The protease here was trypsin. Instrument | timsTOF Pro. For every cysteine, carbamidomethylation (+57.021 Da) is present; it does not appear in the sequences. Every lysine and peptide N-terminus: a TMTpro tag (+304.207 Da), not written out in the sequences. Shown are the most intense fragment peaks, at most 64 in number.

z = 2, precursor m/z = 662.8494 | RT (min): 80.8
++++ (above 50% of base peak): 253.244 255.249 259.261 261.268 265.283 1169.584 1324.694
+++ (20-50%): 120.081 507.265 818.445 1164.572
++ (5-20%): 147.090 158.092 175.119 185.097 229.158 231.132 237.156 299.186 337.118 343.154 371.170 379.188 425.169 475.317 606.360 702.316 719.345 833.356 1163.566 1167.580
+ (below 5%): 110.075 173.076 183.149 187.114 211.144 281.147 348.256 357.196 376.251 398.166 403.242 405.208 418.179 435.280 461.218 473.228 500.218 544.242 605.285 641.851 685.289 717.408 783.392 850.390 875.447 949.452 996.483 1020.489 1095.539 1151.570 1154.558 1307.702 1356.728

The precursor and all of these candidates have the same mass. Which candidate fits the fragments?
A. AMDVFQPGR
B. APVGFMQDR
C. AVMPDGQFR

Pick C, AVMPDGQFR. Matching the b and y ions to the spectrum gives 3 for A, 3 for B and 10 for C.

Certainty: 0.99
Ions assigned: 175.119 (y1) | 507.265 (y4) | 719.345 (y6) | 850.390 (y7) | 949.452 (y8) | 376.251 (b1) | 475.317 (b2) | 606.360 (b3) | 818.445 (b5) | 875.447 (b6) | 158.092 (y1-NH3) | 702.316 (y6-NH3) | 833.356 (y7-NH3) | 348.256 (a1) | 1324.694 (parent) | 398.166 (internal PDGQ) | 120.081 (imm F)